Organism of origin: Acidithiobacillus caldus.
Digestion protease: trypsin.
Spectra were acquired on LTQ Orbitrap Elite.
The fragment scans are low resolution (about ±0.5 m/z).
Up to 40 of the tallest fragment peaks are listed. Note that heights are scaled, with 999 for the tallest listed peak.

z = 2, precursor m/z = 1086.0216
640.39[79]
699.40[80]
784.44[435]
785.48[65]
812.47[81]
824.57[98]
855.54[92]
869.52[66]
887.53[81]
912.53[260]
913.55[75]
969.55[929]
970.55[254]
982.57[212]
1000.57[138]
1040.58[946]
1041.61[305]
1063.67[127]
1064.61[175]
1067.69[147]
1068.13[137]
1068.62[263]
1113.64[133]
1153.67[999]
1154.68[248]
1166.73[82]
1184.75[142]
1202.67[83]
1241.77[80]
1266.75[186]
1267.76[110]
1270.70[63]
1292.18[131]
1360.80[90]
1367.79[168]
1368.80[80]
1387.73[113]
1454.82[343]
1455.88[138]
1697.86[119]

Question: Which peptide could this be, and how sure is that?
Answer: TGSIDGWSTIIAGGAGSSQSYR
Posterior probability: 99%

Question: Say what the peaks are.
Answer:
| m/z | ion |
|---|---|
| 1153.67 | y12 |
| 1040.58 | y11 |
| 969.55 | y10 |
| 784.44 | y7 |
| 1454.82 | y15 |
| 1041.61 | y11 13C |
| 912.53 | y9 |
| 970.55 | y10 13C |
| 1154.68 | y12 13C |
| 1266.75 | y13 |
| 1367.79 | y14 |
| 1184.75 | b12-H2O |
| 1000.57 | b10-H2O |
| 1455.88 | y15 13C |
| 1113.64 | b11-H2O |
| 1697.86 | y17 |
| 1387.73 | b15 |
| 1267.76 | y13 13C |
| 855.54 | y8 |
| 1202.67 | b12 |
| 887.53 | b9-H2O |
| 1241.77 | b13-H2O |
| 699.40 | b7-H2O |
| 1368.80 | y14 13C |
| 640.39 | y5 |
| 913.55 | y9 13C |
| 785.48 | y7 13C |

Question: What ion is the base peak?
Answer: The m/z 1153.67 peak is y12, meaning the last 12 residues (IAGGAGSSQSYR), charge 1+.